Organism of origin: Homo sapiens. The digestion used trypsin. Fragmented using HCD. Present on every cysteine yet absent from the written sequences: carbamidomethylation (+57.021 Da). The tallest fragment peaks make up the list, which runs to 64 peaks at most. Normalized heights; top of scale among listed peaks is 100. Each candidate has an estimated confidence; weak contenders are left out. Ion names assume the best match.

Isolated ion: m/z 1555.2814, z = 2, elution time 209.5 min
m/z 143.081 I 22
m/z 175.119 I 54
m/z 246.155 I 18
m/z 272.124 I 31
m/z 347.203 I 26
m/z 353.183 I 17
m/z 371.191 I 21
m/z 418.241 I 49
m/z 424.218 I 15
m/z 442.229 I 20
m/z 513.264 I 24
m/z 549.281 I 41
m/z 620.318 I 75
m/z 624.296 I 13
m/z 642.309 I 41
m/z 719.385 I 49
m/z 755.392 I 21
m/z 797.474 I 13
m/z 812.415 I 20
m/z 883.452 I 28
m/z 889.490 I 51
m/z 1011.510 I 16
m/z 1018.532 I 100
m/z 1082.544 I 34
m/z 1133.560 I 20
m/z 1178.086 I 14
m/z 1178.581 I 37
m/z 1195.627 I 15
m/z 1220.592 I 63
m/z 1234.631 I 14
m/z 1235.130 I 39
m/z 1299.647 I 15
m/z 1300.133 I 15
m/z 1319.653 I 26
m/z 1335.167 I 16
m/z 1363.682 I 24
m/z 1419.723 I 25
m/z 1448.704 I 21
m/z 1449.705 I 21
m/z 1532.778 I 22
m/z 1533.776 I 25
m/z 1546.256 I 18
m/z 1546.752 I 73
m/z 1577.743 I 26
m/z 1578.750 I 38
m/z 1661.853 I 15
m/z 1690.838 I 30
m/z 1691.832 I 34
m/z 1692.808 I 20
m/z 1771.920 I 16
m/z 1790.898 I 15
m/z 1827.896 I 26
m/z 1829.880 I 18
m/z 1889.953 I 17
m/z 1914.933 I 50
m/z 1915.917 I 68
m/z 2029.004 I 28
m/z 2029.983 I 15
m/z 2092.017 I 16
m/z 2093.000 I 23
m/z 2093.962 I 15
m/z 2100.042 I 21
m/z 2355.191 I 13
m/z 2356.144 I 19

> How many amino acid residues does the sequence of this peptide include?
Residue count: 31.

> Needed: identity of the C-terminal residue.
Arginine (R).

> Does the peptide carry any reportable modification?
No reportable modification.

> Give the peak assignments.
175.119 is y1 +R; 246.155 is y2 +A; 347.203 is y3 +T; 418.241 is y4 +A; 549.281 is y5 +M; 620.318 is y6 +A; 719.385 is y7 +V; 889.490 is y9 +GI; 1018.532 is y10 +E; 1133.560 is y11 +D; 1220.592 is y12 +S; 1319.653 is y13 +V; 1448.704 is y14 +E; 1577.743 is y15 +E; 1690.838 is y16 +L; 1827.896 is y17 +H; 1914.933 is y18 +S; 1178.086 is y23^2; 1234.631 is y24^2 +L; 143.081 is b2 +AA; 272.124 is b3 +E; 442.229 is b5 +LG; 513.264 is b6 +A; 642.309 is b7 +E; 755.392 is b8 +L; 812.415 is b9 +G; 883.452 is b10 +A; 1011.510 is b11 +Q; 1082.544 is b12 +A; 1195.627 is b13 +I; 1419.723 is b15 +SH; 1661.853 is b17 +LE; 1790.898 is b18 +E; 1889.953 is b19 +V; 2092.017 is b21 +SD; 424.218 is b5-H2O; 624.296 is b7-H2O; 1546.256 is precursor-H2O^2; 1546.752 is precursor-NH3^2; 371.191 is internal-AELG; 1178.581 is y23^2 iso1; 1235.130 is y24^2 iso1; 1449.705 is y14 iso1; 1578.750 is y15 iso1; 1691.832 is y16 iso1

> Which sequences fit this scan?
AAELGAELGAQAISHLEEVSDEGIVAMATAR
How sure: 99%
Alternative assignments: nothing close

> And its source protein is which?
Probable imidazolonepropionase (AMDHD1, Q96NU7), residues 269 to 299.

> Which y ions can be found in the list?
y1, y2, y3, y4, y5, y6, y7, y9, y10, y11, y12, y13, y14, y15, y16, y17, y18, y23 and y24.